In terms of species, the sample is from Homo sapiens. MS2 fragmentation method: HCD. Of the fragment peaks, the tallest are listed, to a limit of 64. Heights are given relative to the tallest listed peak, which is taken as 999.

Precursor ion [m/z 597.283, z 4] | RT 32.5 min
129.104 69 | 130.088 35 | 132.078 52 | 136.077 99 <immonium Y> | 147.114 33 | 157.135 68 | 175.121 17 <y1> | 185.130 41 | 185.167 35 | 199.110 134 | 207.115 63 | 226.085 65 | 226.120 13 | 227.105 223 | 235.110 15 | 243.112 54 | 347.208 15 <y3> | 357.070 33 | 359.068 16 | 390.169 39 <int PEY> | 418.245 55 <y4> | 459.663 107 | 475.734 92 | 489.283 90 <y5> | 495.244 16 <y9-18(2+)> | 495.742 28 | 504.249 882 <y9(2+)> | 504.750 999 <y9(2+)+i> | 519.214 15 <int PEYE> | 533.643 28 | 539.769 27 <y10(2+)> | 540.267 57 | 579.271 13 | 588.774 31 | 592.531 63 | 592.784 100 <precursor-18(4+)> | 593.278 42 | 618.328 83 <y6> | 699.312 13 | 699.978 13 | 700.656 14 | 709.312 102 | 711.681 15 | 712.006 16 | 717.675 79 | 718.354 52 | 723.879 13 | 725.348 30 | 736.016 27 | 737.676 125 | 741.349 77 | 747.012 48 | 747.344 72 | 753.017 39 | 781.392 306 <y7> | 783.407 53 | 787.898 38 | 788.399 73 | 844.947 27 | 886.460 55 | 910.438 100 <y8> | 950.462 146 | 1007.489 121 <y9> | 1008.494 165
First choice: [Acetyl]-APWC[Carbamidomethyl]GHC[Carbamidomethyl]KRLAPEYEAAATR 90%
Modifications: acetylation on the N-terminus, carbamidomethylation on C4 and carbamidomethylation on C7
Molecular formula: C103H156N32O30S2
Explained intensity: 52%
Protein's organism: Homo sapiens
Precursor neutral mass: 2385.103 Da